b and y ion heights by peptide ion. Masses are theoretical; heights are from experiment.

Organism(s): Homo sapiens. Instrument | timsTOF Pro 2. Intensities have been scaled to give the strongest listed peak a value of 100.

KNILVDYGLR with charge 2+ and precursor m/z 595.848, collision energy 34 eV
mz:722.383 ab:100 y6, mz:508.288 ab:99 y4, mz:1062.594 ab:48 y9, mz:623.315 ab:36 y5, mz:835.467 ab:32 y7, mz:469.313 ab:30 b4, mz:568.382 ab:29 b5, mz:948.551 ab:21 y8, mz:356.229 ab:19 b3, mz:288.203 ab:16 y2
mz:683.409 ab:14 b6

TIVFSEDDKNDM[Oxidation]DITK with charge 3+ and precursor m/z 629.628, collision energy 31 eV
mz:713.804 ab:100 y12 2+, mz:836.872 ab:70 y14 2+, mz:215.139 ab:43 b2, mz:852.377 ab:31 y7, mz:787.338 ab:29 y13 2+, mz:361.245 ab:27 y3

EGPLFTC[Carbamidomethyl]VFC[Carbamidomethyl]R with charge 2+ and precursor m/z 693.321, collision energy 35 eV
mz:842.365 ab:100 y6, mz:989.433 ab:51 y7, mz:482.218 ab:33 y3, mz:741.317 ab:31 y5, mz:544.277 ab:28 b5, mz:1102.517 ab:24 y8, mz:284.124 ab:20 b3, mz:397.208 ab:19 b4, mz:581.286 ab:17 y4, mz:335.150 ab:12 y2
mz:1199.570 ab:10 y9, mz:1256.591 ab:9 y10, mz:1051.492 ab:8 b9, mz:904.423 ab:6 b8, mz:805.355 ab:5 b7

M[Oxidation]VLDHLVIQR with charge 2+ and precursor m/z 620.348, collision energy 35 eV
mz:993.584 ab:100 y8, mz:416.262 ab:91 y3, mz:628.414 ab:78 y5, mz:515.330 ab:73 y4, mz:360.195 ab:66 b3, mz:612.281 ab:61 b5, mz:880.500 ab:59 y7, mz:725.365 ab:57 b6, mz:824.433 ab:57 b7, mz:765.473 ab:53 y6

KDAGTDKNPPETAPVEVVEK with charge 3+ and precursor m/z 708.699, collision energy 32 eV
mz:647.848 ab:100 y12 2+, mz:464.230 ab:70 b9 2+, mz:826.430 ab:69 y15 2+, mz:400.232 ab:67 y7 2+, mz:577.278 ab:65 b11 2+, mz:663.320 ab:63 b13 2+, mz:716.357 ab:56 b7, mz:924.971 ab:55 b18 2+, mz:799.456 ab:52 y7, mz:870.493 ab:51 y8
mz:830.400 ab:49 b8, mz:512.757 ab:49 b10 2+, mz:875.436 ab:49 b17 2+, mz:627.802 ab:48 b12 2+, mz:905.465 ab:48 y17 2+, mz:588.262 ab:45 b6, mz:989.492 ab:42 b19 2+, mz:998.497 ab:38 y19 2+, mz:702.403 ab:38 y6, mz:599.322 ab:37 y11 2+
mz:940.984 ab:32 y18 2+, mz:971.541 ab:21 y9, mz:704.870 ab:20 y13 2+, mz:1153.548 ab:13 b11, mz:761.381 ab:5 b15 2+

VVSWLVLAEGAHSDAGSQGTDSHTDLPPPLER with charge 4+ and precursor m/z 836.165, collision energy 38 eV
mz:286.176 ab:100 b3, mz:587.814 ab:95 y10 2+, mz:585.340 ab:95 b5, mz:831.908 ab:91 y15 2+, mz:904.452 ab:89 b18 2+, mz:631.848 ab:85 b12 2+, mz:797.492 ab:80 b7, mz:708.404 ab:78 y6, mz:1040.483 ab:68 y20 2+, mz:675.364 ab:66 b13 2+
mz:868.529 ab:65 b8, mz:684.408 ab:63 b6, mz:472.255 ab:47 b4, mz:1037.563 ab:45 y9, mz:611.351 ab:43 y5, mz:821.488 ab:41 y7, mz:1273.081 ab:36 y25 2+, mz:936.515 ab:27 y8

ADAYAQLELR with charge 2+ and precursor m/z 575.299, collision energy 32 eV
mz:258.108 ab:100 b3, mz:892.489 ab:57 y7, mz:288.203 ab:52 y2, mz:963.526 ab:43 y8, mz:1078.553 ab:39 y9, mz:417.246 ab:36 y3, mz:421.172 ab:35 b4, mz:530.330 ab:27 y4, mz:492.209 ab:21 b5

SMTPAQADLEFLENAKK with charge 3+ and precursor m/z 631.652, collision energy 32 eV
mz:787.415 ab:100 y14 2+, mz:425.245 ab:61 y7 2+, mz:320.127 ab:60 b3, mz:703.370 ab:40 y12 2+, mz:589.330 ab:39 y5, mz:738.888 ab:31 y13 2+, mz:1091.609 ab:29 y9, mz:837.938 ab:26 y15 2+, mz:849.483 ab:20 y7, mz:978.525 ab:19 y8
mz:702.414 ab:15 y6, mz:802.340 ab:15 b8

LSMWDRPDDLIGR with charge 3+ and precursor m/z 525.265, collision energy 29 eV
mz:730.851 ab:100 y12 2+, mz:687.335 ab:60 y11 2+, mz:621.815 ab:46 y10 2+, mz:345.224 ab:18 y3, mz:528.775 ab:18 y9 2+, mz:458.309 ab:17 y4, mz:471.262 ab:15 y8 2+, mz:201.123 ab:11 b2, mz:785.415 ab:8 y7, mz:573.336 ab:8 y5
mz:789.371 ab:8 b6, mz:1116.478 ab:8 b9, mz:518.243 ab:7 b4, mz:688.362 ab:6 y6

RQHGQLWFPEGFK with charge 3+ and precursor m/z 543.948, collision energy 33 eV
mz:577.298 ab:100 y5, mz:360.699 ab:70 b6 2+, mz:479.247 ab:61 b4, mz:607.306 ab:57 b5, mz:240.127 ab:52 b4 2+, mz:527.273 ab:48 b8 2+, mz:480.245 ab:47 y4, mz:211.617 ab:47 b3 2+, mz:285.167 ab:41 b2, mz:640.320 ab:39 b10 2+
mz:304.157 ab:39 b5 2+, mz:422.226 ab:33 b3, mz:724.366 ab:33 y6, mz:910.446 ab:32 y7, mz:720.390 ab:30 b6, mz:906.469 ab:28 b7, mz:1023.530 ab:27 y8, mz:351.203 ab:11 y3

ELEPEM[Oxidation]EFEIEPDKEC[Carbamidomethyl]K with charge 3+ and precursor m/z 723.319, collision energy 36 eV
mz:898.890 ab:100 y14 2+, mz:776.361 ab:54 y6, mz:388.684 ab:51 y6 2+, mz:372.177 ab:44 b3, mz:785.842 ab:41 y12 2+, mz:874.350 ab:41 b7, mz:243.134 ab:39 b2, mz:564.281 ab:36 y4, mz:866.885 ab:32 b14 2+, mz:647.803 ab:31 y10 2+
mz:850.363 ab:31 y13 2+, mz:963.411 ab:30 y15 2+, mz:1011.421 ab:21 b16 2+, mz:1294.598 ab:20 y10, mz:1021.418 ab:18 b8, mz:905.403 ab:17 y7, mz:1147.530 ab:15 y9

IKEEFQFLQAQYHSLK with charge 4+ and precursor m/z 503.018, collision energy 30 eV
mz:617.833 ab:100 y10 2+, mz:544.298 ab:99 y9 2+, mz:617.827 ab:91 b10 2+, mz:487.756 ab:89 y8 2+, mz:582.308 ab:86 b9 2+, mz:846.447 ab:84 y7, mz:347.229 ab:80 y3, mz:775.410 ab:75 y6, mz:974.505 ab:66 y8, mz:647.351 ab:26 y5

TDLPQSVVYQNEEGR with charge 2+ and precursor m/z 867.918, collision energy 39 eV
mz:741.378 ab:100 b7, mz:490.226 ab:80 y4, mz:217.082 ab:73 b2, mz:642.309 ab:68 b6, mz:427.219 ab:65 b4, mz:330.166 ab:61 b3, mz:555.277 ab:54 b5, mz:840.446 ab:54 b8, mz:1405.671 ab:52 y12, mz:895.390 ab:49 y7
mz:604.269 ab:49 y5, mz:1308.618 ab:42 y11, mz:994.459 ab:40 y8, mz:1003.509 ab:40 b9, mz:1093.527 ab:38 y9, mz:732.327 ab:31 y6